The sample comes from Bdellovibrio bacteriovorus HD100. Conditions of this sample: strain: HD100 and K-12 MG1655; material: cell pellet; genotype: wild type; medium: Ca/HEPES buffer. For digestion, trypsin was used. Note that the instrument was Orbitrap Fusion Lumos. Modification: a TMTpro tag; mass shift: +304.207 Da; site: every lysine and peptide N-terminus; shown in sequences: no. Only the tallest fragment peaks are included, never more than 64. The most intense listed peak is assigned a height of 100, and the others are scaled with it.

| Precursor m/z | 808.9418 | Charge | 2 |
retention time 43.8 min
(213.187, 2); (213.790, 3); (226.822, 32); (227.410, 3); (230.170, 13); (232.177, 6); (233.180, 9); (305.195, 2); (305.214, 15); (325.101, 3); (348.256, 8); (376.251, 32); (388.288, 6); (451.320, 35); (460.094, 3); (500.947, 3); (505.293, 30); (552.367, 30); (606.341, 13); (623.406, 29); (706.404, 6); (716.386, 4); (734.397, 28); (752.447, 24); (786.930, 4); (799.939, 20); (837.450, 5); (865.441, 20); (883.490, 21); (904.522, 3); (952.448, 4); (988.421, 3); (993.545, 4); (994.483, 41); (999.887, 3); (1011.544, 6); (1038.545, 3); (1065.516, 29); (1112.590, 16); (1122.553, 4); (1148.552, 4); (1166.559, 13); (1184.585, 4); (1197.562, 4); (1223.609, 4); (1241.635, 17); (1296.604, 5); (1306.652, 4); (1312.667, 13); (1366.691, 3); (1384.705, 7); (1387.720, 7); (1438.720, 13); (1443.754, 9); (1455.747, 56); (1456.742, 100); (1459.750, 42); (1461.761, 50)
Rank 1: AETQMEATK (confidence 99%)
Mods: only the fixed ones
Formula: C56[13C]14H119N13[15N]4O23S
Theoretical neutral mass: 1615.8737 Da
Share of listed intensity explained: 51%
Bond coverage: 8 of 8
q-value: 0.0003
Protein match: Pkn protein (pkn, Q6MIK7)
Residues: 174-182
Organism: Bdellovibrio bacteriovorus
Neutral mass: 1615.869 Da
Peak assignments: 451.320 [y1] | 552.367 [y2] | 623.406 [y3] | 752.447 [y4] | 883.490 [y5] | 1011.544 [y6] | 1112.590 [y7] | 1241.635 [y8] | 376.251 [b1] | 505.293 [b2] | 606.341 [b3] | 734.397 [b4] | 865.441 [b5] | 994.483 [b6] | 1065.516 [b7] | 1166.559 [b8] | 716.386 [b4-H2O] | 1148.552 [b8-H2O] | 348.256 [a1] | 706.404 [a4] | 837.450 [a5] | 799.939 [precursor-H2O²⁺] | 305.214 [intact tag]